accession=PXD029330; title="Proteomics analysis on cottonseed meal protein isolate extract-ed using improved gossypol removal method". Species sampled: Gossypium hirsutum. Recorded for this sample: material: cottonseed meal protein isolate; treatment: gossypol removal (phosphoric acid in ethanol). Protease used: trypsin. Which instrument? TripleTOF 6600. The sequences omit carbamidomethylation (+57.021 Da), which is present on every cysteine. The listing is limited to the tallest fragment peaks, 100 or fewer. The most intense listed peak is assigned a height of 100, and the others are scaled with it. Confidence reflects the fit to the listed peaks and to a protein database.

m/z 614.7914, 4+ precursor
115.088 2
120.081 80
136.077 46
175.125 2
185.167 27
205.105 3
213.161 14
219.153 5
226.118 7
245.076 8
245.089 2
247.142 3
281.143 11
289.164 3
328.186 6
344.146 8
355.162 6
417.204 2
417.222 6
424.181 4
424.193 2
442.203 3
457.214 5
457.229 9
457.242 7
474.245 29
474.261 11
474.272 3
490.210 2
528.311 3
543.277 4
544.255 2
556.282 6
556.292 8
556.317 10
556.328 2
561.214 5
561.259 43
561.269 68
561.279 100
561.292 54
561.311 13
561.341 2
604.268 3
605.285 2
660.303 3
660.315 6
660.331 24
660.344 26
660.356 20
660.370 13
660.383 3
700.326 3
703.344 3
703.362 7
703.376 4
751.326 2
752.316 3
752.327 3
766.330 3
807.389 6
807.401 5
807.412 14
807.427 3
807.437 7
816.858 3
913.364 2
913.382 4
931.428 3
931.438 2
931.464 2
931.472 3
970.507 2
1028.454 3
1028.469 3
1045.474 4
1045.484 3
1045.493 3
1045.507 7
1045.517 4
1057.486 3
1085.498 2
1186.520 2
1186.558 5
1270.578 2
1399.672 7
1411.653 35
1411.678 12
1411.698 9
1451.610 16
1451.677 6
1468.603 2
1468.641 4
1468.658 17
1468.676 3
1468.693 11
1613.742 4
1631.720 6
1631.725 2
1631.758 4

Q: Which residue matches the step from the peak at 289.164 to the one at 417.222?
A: The spacing of 128.058 matches glutamine (Q), whose residue mass is 128.059.

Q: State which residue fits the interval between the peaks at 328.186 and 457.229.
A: A gap of 129.043 fits glutamate (E), residue mass 129.043.

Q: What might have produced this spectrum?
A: LVDEVFNNNPQESYFVSGQNR (very strong)

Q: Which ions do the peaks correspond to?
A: 120.08: imm(F); 561.27: y5; 136.08: imm(Y); 1411.65: y12; 474.25: y4; 185.17: a2; 660.34: y6; 213.16: b2; 807.41: y7; 281.14: y5²⁺; 457.23: b4; 556.29: b5; 245.08: int. DE; 344.15: int. VDE; 1399.67: b12; 703.36: b6; 226.12: int. PQ; 417.22: y3; 355.16: int. PQE; 328.19: b3; 457.21: y4-NH3; 1186.56: y10; 1057.49: y9; 289.16: y2; 1028.47: b9-NH3; 1045.49: b9; 752.33: int. PQESYF; 1468.68: b13-H2O; 1631.73: b14-H2O; 931.46: b8; 544.26: y5-NH3

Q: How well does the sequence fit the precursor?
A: The computed m/z is 614.7924; the error is therefore -1.6 ppm.

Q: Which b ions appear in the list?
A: b2, b3, b4, b5, b6, b8, b9 and b12.

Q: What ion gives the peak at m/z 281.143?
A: At m/z 281.143: y5²⁺, corresponding to the last 5 residues (SGQNR), charge 2+.

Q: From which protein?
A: Vicilin GC72-A (LOC107928550, A0A1U8LQ34), residues 568 to 588; number of other genes with the same peptide: 1.